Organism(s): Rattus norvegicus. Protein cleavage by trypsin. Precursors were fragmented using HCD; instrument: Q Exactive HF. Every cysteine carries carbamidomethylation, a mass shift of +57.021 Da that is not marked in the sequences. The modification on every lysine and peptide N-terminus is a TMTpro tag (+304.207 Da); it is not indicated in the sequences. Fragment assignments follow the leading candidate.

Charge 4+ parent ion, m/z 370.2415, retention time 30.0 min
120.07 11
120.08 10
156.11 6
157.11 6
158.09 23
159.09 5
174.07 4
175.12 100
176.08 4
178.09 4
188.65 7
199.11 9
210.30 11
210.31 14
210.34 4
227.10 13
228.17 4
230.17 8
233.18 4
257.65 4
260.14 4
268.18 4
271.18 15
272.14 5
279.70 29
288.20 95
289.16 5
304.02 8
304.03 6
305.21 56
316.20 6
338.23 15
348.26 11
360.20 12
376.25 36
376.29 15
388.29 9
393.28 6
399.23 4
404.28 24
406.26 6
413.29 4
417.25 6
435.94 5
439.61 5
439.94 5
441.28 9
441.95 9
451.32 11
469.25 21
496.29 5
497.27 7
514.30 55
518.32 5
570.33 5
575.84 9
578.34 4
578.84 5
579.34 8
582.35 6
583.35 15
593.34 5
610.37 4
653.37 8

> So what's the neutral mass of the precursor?
Multiplying (m/z − 1.00728) by 4 gives a neutral mass of 1476.937 Da.

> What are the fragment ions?
157.11 (y1-H2O), 158.09 (y1-NH3), 175.12 (y1), 199.11 (PE-CO internal), 227.10 (PE internal), 257.65 (y4²⁺), 271.18 (y2-NH3), 288.20 (y2), 305.21 (whole tag), 348.26 (a1), 376.25 (b1), 399.23 (y3-H2O), 417.25 (y3), 496.29 (y4-H2O), 497.27 (y4-NH3), 514.30 (y4), 653.37 (y5-NH3)

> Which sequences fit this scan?
1. AKRPELR (99%)

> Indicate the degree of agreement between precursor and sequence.
Theory gives m/z 370.2419; the error is then -1.1 ppm.

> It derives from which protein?
Long-chain-fatty-acid--CoA ligase 1 (Acsl1, P18163), residues 677 to 683 (shared; other genes: 1).

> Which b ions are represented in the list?
b1.

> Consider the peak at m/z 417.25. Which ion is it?
The peak at m/z 417.25 is y3: the last 3 residues (ELR), charge 1+.